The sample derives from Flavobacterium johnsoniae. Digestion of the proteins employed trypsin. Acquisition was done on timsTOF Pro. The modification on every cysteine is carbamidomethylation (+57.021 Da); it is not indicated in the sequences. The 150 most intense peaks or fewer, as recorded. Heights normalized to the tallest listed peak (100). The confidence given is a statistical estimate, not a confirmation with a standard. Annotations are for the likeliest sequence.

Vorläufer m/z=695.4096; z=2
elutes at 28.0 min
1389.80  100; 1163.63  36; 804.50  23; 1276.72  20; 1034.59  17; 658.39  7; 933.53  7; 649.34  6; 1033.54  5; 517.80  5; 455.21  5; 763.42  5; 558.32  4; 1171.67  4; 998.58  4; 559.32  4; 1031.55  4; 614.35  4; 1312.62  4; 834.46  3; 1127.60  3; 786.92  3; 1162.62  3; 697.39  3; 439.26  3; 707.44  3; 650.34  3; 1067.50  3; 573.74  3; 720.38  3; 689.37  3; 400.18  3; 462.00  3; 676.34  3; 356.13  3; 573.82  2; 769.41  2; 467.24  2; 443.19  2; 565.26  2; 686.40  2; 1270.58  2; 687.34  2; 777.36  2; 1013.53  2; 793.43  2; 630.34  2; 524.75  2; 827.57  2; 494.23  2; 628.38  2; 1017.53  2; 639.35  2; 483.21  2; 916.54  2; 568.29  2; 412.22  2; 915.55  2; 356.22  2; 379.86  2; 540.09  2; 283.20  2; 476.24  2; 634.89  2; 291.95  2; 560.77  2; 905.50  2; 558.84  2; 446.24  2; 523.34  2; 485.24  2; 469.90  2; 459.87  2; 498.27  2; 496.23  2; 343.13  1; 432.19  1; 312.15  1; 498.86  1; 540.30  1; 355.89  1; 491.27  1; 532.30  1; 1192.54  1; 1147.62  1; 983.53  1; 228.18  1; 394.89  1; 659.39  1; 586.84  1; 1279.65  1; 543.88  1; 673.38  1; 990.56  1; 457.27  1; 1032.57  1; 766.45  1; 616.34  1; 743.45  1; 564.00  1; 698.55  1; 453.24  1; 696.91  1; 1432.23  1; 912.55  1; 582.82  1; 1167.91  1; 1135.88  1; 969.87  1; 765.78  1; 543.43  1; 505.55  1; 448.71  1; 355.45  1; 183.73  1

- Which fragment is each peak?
  356.22 [b3] | 412.22 [int EPGK] | 439.26 [b4-H2O] | 446.24 [int PGKY] | 457.27 [b4] | 517.80 [y9^2] | 568.29 [b5-H2O] | 573.82 [y10-NH3^2] | 630.34 [y11-NH3^2] | 658.39 [int PGKYLV] | 686.40 [precursor-H2O^2] | 707.44 [y6] | 804.50 [y7] | 915.55 [y8-H2O] | 916.54 [y8-H2O+i] | 933.53 [y8] | 1013.53 [b9-H2O] | 1031.55 [b9] | 1034.59 [y9] | 1127.60 [b10-NH3] | 1163.63 [y10] | 1276.72 [y11] | 1389.80 [precursor]

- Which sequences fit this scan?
  IIETEPGKYLVK
Posterior probability: 99%

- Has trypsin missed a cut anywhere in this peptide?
  1, C-terminal to K8.

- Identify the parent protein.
  Ribonuclease R (rnr, A0A1M5HMR3), residues 64 to 75.

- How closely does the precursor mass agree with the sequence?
  From the calculated m/z, 695.4030, an error of +9.4 ppm follows.